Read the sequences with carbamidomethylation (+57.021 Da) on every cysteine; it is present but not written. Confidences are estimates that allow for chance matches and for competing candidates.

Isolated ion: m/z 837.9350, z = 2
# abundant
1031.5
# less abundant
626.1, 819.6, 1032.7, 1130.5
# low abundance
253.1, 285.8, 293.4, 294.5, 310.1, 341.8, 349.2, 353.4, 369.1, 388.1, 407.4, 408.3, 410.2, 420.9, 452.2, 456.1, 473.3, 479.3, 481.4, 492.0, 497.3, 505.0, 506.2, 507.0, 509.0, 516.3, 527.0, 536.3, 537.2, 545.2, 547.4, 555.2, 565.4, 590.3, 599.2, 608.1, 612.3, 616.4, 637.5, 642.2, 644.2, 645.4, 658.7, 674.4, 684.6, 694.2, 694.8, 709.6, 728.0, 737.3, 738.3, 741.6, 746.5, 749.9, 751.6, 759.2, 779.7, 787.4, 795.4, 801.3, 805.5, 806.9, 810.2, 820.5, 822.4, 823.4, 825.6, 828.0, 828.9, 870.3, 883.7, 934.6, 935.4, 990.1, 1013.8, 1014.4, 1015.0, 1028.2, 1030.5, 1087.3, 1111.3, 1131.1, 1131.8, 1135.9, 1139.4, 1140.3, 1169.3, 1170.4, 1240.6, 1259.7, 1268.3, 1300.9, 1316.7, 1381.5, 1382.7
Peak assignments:
y4: 536.3
y6: 787.4
y8: 1031.5
y8++: 516.3
y9: 1130.5
y11: 1316.7
y11++: 658.7
y12++: 694.2
b6: 545.2
b7: 644.2
b11: 1139.4
b12: 1268.3
y8-NH3: 1014.4
b7-H2O: 626.1
b9-H2O: 870.3
prec-H2O++: 828.9
b7 iso1: 645.4
b11 iso1: 1140.3
Peptide: ASEAGEVPFNHEILR(+6.02)
Match confidence: very strong, 99%
Other contenders: none in contention
Mods: a heavy SILAC label on R15
Calculated mass: 1673.8469 Da
Bond coverage: 7 of 14
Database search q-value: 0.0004
Protein match: COP9 signalosome complex subunit 6 (Cops6, O88545)
Location: 241-255
Taxon: Mus musculus

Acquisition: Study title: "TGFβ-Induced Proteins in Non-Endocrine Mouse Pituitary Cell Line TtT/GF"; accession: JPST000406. The biological source of the sample is Mus musculus. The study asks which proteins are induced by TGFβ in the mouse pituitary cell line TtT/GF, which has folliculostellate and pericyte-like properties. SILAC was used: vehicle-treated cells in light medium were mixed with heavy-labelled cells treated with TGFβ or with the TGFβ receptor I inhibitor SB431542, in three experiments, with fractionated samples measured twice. Sample details: strain: TtT/GF; material: cultured cells; silac mix: vehicle (light) and SB431542 TGFβ receptor I inhibitor (heavy); fraction: fraction 4. Peptides were produced with trypsin as the protease. Spectra were acquired on LTQ Orbitrap. Fragment masses are of low resolution, good to about 0.5 m/z.